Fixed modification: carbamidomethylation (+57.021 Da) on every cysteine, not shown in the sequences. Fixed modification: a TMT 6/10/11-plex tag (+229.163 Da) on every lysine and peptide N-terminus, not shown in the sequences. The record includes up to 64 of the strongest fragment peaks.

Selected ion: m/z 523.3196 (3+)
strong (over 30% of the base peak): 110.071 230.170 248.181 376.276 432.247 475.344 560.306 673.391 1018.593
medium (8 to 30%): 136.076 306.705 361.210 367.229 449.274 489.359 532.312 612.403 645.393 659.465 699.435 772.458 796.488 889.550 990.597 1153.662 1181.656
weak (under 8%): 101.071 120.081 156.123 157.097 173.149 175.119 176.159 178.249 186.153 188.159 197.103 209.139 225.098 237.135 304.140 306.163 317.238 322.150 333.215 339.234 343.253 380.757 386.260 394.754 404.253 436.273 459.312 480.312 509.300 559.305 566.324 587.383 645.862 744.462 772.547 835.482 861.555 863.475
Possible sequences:
1. MAQLVPSHVK (99%)
Modifications: only the fixed ones
Elemental formula: C65[13C]8H124N16[15N]2O17S
Theoretical neutral mass: 1566.9322 Da
Share of listed intensity explained: 64%
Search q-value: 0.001
Protein match: Epoxide hydrolase 1 (EPHX1, P07099)
Species: Homo sapiens
Termini: one end was not made by the enzyme
Order not shown by the fragments: none
Ion assignments: 101.071 imm Q, 110.071 imm H, 197.103 internal SH-CO, 209.139 internal HV-CO, 225.098 internal SH, 230.170 intact tag, 237.135 internal HV, 304.140 internal PSH-H2O, 306.705 y3 2+, 322.150 internal PSH, 333.215 a1, 361.210 b1, 376.276 y1, 404.253 a2, 432.247 b2, 475.344 y2, 532.312 a3, 560.306 b3, 612.403 y3, 645.393 a4, 673.391 b4, 699.435 y4, 744.462 a5, 772.458 b5, 796.488 y5

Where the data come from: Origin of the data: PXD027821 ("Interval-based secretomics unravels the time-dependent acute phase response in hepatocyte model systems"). The sample originates from Homo sapiens. Recorded for this sample: material: secretome (cell culture supernatant). The enzyme used for digestion was trypsin. Instrument used: Q Exactive.